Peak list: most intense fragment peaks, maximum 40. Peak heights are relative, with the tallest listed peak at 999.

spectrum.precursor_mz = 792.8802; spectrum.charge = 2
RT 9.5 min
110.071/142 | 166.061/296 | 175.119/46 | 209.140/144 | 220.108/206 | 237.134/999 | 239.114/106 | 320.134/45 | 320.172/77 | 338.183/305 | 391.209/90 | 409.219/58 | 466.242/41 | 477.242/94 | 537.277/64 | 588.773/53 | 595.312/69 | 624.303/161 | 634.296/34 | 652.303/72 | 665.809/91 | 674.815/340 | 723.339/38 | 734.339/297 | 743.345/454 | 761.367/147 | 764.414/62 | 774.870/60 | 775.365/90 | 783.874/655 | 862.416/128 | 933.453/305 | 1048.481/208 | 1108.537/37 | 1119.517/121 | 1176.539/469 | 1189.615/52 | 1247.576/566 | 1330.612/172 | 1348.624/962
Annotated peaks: y_1 175.119, y_4 477.242, y_5 624.303, y_6 761.367, y_7 862.416, y_8 933.453, y_9 1048.481, y_10 1119.517, y_11 1176.539, y_11^2 588.773, y_12 1247.576, y_13 1348.624, y_13^2 674.815, y_14^2 743.345, b_2 237.134, b_3 338.183, b_4 409.219, b_5 466.242, b_6 537.277, b_7 652.303, b_8 723.339, y_13-H2O 1330.612, y_13-H2O^2 665.809, y_14-H2O^2 734.339, b_3-H2O 320.172, b_4-H2O 391.209, b_7-H2O 634.296, a_2 209.140, prec-H2O^2 783.874, internal-HT 239.114, imm H 110.071
Best match: VHTAGADATHFSNTR
P(correct): 0.99
Modified residues: none | Calculated monoisotopic mass: 1583.7441 Da | Precursor mass error: +1.1 ppm | Intensity explained: 89% | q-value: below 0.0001 | Source protein: Alpha-1,3-galactosidase B (glaB, B2UNU8) | Taxon: Akkermansia muciniphila

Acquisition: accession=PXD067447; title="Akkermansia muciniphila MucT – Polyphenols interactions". Organism: Akkermansia muciniphila ATCC BAA-835. Proteins were subjected to digestion with trypsin. The measurements used Orbitrap Exploris 480 as the mass spectrometer and HCD for fragmentation.